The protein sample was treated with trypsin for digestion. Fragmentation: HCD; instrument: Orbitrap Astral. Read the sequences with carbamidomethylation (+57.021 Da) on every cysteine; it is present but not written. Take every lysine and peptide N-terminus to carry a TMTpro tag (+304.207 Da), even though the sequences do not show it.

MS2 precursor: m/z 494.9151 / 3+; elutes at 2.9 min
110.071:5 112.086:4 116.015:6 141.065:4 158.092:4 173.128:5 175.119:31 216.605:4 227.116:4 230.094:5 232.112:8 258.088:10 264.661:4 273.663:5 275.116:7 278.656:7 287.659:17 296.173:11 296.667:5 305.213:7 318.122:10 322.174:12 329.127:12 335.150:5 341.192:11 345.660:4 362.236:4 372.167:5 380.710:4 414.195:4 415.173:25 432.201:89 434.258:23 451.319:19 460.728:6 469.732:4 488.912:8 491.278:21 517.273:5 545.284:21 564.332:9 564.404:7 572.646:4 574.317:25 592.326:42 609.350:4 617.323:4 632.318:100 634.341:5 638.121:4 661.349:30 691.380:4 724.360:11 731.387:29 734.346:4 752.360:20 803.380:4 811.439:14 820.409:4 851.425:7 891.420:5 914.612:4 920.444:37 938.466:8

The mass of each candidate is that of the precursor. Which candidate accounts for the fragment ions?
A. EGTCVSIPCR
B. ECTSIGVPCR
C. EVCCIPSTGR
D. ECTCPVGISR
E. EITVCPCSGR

Best fit: A
How many b and y ions does each candidate match? 13 for A, 5 for B, 3 for C, 2 for D and 2 for E.

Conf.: confident, 99%
Identified fragments:
* 112.086 = Imm-R-NH3
* 158.092 = y(1)-NH3
* 175.119 = y(1)
* 216.605 = y(3)^2+
* 230.094 = int(PC-CO)
* 258.088 = int(PC)
* 305.213 = cleaved tag
* 318.122 = y(2)-NH3
* 335.150 = y(2)
* 414.195 = y(3)-H2O
* 415.173 = y(3)-NH3
* 432.201 = y(3)
* 434.258 = b(1)
* 488.912 = parent-H2O^3+
* 491.278 = b(2)
* 545.284 = y(4)
* 564.332 = a(3)
* 574.317 = b(3)-H2O
* 592.326 = b(3)
* 632.318 = y(5)
* 724.360 = a(4)
* 731.387 = y(6)
* 734.346 = b(4)-H2O
* 752.360 = b(4)
* 851.425 = b(5)
* 891.420 = y(7)
* 920.444 = b(6)-H2O